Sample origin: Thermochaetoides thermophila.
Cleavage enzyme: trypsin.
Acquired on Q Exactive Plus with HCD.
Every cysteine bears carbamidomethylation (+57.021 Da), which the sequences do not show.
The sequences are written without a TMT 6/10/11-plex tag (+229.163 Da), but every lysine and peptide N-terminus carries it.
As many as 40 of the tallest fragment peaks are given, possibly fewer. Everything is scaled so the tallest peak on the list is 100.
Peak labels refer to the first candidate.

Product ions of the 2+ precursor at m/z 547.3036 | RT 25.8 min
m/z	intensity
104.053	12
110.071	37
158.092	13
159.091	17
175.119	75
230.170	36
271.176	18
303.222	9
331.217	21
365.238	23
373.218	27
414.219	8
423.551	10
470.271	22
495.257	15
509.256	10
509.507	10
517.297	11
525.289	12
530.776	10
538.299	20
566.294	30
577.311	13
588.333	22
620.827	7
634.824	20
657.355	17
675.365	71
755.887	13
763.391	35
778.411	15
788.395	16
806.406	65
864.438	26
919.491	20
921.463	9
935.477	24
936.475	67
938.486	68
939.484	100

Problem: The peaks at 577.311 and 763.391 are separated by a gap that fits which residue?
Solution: The match is tryptophan (W): gap 186.080, residue mass 186.079.

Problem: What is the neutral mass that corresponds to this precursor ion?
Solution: The m/z less the proton mass (1.00728), all multiplied by 2, is 1092.593 Da.

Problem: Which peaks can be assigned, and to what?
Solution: 175.119 is y1+ +R | 577.311 is y5+ | 763.391 is y6+ +W | 331.217 is b1+ +T | 517.297 is b2+ +W | 588.333 is b3+ +A | 675.365 is b4+ +S | 806.406 is b5+ +M | 919.491 is b6+ +L | 158.092 is y1-NH3+ | 271.176 is y2-NH3+ | 657.355 is b4-H2O+ | 788.395 is b5-H2O+ | 303.222 is a1+ | 778.411 is a5+ | 538.299 is precursor-H2O++ | 104.053 is imm M | 159.091 is imm W | 230.170 is tag ion

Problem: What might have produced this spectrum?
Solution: TWASMLR 0.99